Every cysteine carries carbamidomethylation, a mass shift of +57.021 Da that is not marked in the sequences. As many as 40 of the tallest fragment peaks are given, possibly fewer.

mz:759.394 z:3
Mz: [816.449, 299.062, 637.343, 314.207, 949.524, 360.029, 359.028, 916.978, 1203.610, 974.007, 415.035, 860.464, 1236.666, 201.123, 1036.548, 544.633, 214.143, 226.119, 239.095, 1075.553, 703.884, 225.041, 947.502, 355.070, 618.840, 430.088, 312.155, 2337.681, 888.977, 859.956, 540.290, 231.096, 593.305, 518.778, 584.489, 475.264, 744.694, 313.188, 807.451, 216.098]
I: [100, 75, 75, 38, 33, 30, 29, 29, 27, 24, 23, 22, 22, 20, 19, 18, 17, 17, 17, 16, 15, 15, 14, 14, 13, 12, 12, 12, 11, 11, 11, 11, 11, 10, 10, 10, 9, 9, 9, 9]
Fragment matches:
mz,ion
540.290,y5
637.343,y6
949.524,y9
475.264,y9^2+
1036.548,y10
518.778,y10^2+
1236.666,y11
618.840,y11^2+
703.884,y13^2+
816.449,y15^2+
859.956,y16^2+
916.978,y18^2+
974.007,y19^2+
201.123,b2
807.451,y15-H2O^2+
312.155,b3-H2O
226.119,int. PQ
231.096,int. TE
313.188,int. PSK
314.207,int. IK[Lactyl]
860.464,y16^2+ iso1
Best match: VTENGGSPQGIK[Lactyl]SPSKPPGPNR
Match confidence: 90%
Chemical formula: C96H158N30O34
Calculated mass: 2275.1557 Da
Bond coverage: 11 of 21
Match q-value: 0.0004
From protein: Ras-responsive element-binding protein 1 (RREB1, Q92766)
Residues the ladder does not order: V1-T2, P8-Q9, G10-I11, P14-K16, P18-R22

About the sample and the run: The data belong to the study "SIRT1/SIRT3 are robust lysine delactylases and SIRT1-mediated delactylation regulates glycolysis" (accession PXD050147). The biological material was derived from Homo sapiens. The sample: strain: HepG2; material: cells; health: hepatoblastoma; genotype: SIRT1 knockout; extract: lysine lactylation peptide enrichment (pan anti-Kla). enzyme=trypsin. Spectra from Q Exactive HF, fragmentation method HCD.